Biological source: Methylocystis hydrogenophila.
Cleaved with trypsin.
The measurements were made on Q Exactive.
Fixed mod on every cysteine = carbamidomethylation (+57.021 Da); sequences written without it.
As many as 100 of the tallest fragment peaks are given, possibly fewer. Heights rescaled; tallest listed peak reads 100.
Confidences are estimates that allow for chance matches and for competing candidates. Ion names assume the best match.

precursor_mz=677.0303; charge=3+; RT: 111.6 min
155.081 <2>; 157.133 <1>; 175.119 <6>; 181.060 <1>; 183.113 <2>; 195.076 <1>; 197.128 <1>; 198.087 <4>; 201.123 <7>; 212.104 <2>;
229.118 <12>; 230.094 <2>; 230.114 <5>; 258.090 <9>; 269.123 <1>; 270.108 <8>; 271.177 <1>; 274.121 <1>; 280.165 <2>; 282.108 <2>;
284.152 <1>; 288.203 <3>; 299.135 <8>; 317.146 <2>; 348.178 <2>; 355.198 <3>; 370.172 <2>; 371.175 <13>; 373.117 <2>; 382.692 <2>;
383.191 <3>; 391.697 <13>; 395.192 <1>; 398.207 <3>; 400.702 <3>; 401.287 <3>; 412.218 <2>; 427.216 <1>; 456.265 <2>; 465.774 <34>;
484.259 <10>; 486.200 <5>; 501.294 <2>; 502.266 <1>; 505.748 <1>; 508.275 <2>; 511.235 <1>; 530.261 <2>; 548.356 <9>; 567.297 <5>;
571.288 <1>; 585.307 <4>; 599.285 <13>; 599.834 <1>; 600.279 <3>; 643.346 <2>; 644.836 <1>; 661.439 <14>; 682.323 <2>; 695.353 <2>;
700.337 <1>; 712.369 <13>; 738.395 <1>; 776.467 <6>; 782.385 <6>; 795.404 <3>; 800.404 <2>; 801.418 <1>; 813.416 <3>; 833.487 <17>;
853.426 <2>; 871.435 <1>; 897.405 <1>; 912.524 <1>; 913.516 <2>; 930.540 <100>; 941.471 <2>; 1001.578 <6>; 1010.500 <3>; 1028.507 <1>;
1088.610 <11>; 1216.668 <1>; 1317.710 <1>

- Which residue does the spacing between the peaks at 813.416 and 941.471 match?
  The gap is 128.055, which matches glutamine (Q), residue mass 128.059.

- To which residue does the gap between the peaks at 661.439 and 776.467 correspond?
  Here the gap is 115.028, a match for aspartate (D) with its residue mass of 115.027.

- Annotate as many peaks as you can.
  y1 = 175.119 | y2 = 288.203 | y3 = 401.287 | y4 = 548.356 | y5 = 661.439 | y6 = 776.467 | y7 = 833.487 | y8 = 930.540 | y8++ = 465.774 | y9 = 1001.578 | y9++ = 501.294 | y10 = 1088.610 | y11 = 1216.668 | y12 = 1317.710 | b2 = 229.118 | b4 = 486.200 | b5 = 599.285 | b6 = 712.369 | b7 = 813.416 | b8 = 941.471 | b9 = 1028.507 | y2-NH3 = 271.177 | y8-H2O = 912.524 | y8-NH3 = 913.516 | y11-H2O++ = 599.834 | b7-H2O = 795.404 | b9-H2O = 1010.500 | a2 = 201.123 | a5 = 571.288 | internal-PG = 155.081 | internal-TQ-H2O = 212.104 | internal-PC-CO = 230.094 | internal-TQ = 230.114 | internal-PC = 258.090 | internal-PGD = 270.108 | internal-CL = 274.121 | internal-TQS-H2O = 299.135 | internal-TQS = 317.146 | internal-PCL = 371.175 | internal-DPC = 373.117 | internal-PGDL = 383.191 | internal-PCLL = 484.259 | internal-PGDLF = 530.261 | internal-PCLLT = 585.307 | internal-PGDLFI = 643.346

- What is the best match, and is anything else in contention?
  IDPCLLTQSAPGDLFILR
Confidence: 99%